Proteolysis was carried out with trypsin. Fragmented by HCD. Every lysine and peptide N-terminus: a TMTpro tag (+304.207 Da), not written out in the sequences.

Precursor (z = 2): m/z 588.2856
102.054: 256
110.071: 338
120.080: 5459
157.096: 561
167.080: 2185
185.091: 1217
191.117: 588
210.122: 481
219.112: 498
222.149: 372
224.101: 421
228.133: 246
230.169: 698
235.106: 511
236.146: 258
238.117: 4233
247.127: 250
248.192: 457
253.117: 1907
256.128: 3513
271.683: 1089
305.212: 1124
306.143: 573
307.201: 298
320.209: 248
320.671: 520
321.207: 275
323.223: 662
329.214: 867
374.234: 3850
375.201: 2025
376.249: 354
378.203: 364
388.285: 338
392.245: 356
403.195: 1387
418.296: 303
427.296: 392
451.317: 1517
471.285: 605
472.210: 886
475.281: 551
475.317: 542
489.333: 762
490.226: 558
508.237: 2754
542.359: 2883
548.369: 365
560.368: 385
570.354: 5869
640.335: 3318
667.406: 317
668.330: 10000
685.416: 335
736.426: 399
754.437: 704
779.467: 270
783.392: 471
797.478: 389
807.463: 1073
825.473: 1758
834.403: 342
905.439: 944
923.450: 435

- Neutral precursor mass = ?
  1174.557 Da, i.e. (m/z − 1.00728) × 2.

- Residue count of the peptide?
  8 residues.

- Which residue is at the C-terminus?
  S, serine.

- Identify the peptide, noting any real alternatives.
  - S(ph)PVPSAFS, probability 99%

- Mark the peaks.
  * 120.080 = imm(F)
* 157.096 = internal PS-CO
* 167.080 = internal PS-H2O
* 185.091 = internal PS
* 191.117 = internal AF-CO
* 219.112 = internal AF
* 235.106 = y2-H2O
* 238.117 = internal PSA-H2O
* 253.117 = y2
* 256.128 = internal PSA
* 305.212 = tag ion
* 306.143 = y3-H2O
* 403.195 = internal PSAF
* 471.285 = b2-H3PO4
* 472.210 = b1
* 490.226 = y5-H2O
* 508.237 = y5
* 570.354 = b3-H3PO4
* 640.335 = a3
* 667.406 = b4-H3PO4
* 668.330 = b3
* 754.437 = b5-H3PO4
* 825.473 = b6-H3PO4
* 834.403 = b5-H2O
* 905.439 = b6-H2O
* 923.450 = b6

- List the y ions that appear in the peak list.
  y2 and y5.